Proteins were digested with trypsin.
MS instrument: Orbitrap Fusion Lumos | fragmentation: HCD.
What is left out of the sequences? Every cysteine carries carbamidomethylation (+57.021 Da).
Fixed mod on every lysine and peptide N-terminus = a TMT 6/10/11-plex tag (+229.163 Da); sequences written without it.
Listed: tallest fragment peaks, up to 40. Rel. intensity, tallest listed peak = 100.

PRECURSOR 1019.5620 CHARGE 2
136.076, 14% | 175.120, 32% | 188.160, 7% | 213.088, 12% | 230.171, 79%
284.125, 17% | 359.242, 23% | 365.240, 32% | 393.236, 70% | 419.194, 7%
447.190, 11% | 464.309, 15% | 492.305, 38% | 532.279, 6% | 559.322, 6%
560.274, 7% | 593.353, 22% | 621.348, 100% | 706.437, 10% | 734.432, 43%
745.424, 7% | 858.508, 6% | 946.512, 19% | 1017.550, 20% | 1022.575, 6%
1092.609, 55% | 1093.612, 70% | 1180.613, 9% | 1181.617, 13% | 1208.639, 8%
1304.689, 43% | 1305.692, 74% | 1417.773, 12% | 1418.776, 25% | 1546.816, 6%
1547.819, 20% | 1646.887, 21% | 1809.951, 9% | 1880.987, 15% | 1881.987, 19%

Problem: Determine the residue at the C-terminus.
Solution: Arginine, symbol R.

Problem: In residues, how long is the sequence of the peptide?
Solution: 16 residues in total.

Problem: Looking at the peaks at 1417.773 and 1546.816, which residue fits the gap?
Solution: Gap 129.043: glutamate (E), residue mass 129.043.

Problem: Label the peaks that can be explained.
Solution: b3 at 621.348; cleaved tag at 230.171; b1 at 393.236; y10 13C at 1093.612; y10 at 1092.609; b4 at 734.432; y12 at 1304.689; b2 at 492.305; a1 at 365.240; y1 at 175.120; y3 at 359.242; a3 at 593.353; b7 at 1017.550; b6 at 946.512; PDA internal at 284.125; a2 at 464.309; Y immonium at 136.076; PD internal at 213.088; y13 at 1417.773; PDAY internal at 447.190; a4 at 706.437; b8 at 1180.613; y7 at 745.424; PDAYL internal at 560.274; y14 at 1546.816; y5 at 559.322; y8 at 858.508

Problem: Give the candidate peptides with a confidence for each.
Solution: YVELPDAYLSVAEALR
How sure: 99%

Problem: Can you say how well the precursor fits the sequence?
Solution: The theoretical m/z is 1019.5566, which gives an error of +5.3 ppm.